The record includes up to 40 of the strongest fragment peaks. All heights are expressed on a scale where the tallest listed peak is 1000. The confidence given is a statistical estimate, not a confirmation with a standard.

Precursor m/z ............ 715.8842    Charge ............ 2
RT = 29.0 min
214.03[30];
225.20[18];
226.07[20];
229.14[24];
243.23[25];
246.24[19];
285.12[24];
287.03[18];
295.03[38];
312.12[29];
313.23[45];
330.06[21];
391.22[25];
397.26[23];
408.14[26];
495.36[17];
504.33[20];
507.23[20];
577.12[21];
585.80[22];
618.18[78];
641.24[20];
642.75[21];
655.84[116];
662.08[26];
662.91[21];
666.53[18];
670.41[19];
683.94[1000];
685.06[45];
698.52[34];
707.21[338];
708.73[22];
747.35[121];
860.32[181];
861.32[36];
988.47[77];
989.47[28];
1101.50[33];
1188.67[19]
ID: QGGSLKLENLSER
Estimated probability: 0.99
Could also be: none found
Mods: none; Molecular formula: C59H103N19O22; Source protein: Anti-sigma-B factor antagonist (rsbV, P17903); Order not shown by the fragments: Q1-G3, S11-R13
Matched peaks:
214.03[30] <unknown>;
225.20[18] <unknown>;
226.07[20] <b3-NH3>;
229.14[24] <unknown>;
243.23[25] <b3>;
246.24[19] <unknown>;
285.12[24] <unknown>;
287.03[18] <unknown>;
295.03[38] <unknown>;
312.12[29] <b4-H2O>;
313.23[45] <unknown>;
330.06[21] <b4>;
391.22[25] <y3>;
397.26[23] <unknown>;
408.14[26] <unknown>;
495.36[17] <unknown>;
504.33[20] <y4>;
507.23[20] <unknown>;
577.12[21] <unknown>;
585.80[22] <unknown>;
618.18[78] <y5>;
641.24[20] <unknown>;
642.75[21] <unknown>;
655.84[116] <unknown>;
662.08[26] <unknown>;
662.91[21] <unknown>;
666.53[18] <unknown>;
670.41[19] <unknown>;
683.94[1000] <b7>;
685.06[45] <b7 isotope>;
698.52[34] <unknown>;
707.21[338] <parent-H2O^2>;
708.73[22] <unknown>;
747.35[121] <y6>;
860.32[181] <y7>;
861.32[36] <y7 isotope>;
988.47[77] <y8>;
989.47[28] <y8 isotope>;
1101.50[33] <y9>;
1188.67[19] <unknown>

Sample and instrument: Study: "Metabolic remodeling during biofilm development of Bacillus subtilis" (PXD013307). This sample is of Bacillus subtilis subsp. subtilis NCIB 3610 = ATCC 6051 = DSM 10 origin. Sample details: strain: NCIB 3610; material: pellicle biofilm cells; time: 32 h. The enzyme used for digestion was trypsin. The peptide ions were fragmented by HCD. MS2 resolution: low (0.5 m/z tolerance).